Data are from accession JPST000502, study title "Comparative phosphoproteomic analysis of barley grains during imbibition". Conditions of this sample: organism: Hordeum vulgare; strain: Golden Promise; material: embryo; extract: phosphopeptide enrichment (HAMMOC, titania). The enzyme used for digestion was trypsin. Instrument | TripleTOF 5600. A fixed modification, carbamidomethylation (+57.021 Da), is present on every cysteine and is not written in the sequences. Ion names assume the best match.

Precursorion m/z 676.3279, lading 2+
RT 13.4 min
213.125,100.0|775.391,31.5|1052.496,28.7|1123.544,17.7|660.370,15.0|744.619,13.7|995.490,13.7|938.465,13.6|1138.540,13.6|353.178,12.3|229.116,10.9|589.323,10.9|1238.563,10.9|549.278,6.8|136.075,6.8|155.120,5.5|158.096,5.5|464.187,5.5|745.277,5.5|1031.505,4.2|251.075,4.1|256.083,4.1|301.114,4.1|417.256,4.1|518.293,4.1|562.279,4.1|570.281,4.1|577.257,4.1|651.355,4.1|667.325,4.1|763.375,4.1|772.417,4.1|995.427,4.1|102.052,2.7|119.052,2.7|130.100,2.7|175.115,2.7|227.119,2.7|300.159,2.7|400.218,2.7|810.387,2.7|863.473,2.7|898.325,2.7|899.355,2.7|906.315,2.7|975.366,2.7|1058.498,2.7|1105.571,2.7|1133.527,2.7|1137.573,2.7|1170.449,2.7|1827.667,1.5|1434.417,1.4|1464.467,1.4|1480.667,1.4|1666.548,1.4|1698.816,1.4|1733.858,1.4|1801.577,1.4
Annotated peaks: {"136.075": "Imm-Y", "229.116": "b2", "300.159": "b3", "301.114": "DAGG internal", "400.218": "y3-NH3", "518.293": "y4", "562.279": "y11++", "577.257": "b6", "589.323": "y5", "660.370": "y6", "667.325": "prec-H2O++", "775.391": "y7", "938.465": "y8", "995.490": "y9", "1052.496": "y10", "1123.544": "y11", "1238.563": "y12"}
First choice: LDAGGYDAATIER [confident, 99%]
Modified residues: none
Chemical formula: C57H90N16O22
Calculated monoisotopic mass: 1350.6416 Da
Mass error: -0.2 ppm
Bond coverage: 9 of 12
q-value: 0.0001
Observed mass: 1350.641 Da
Order not shown by the fragments: T10-R13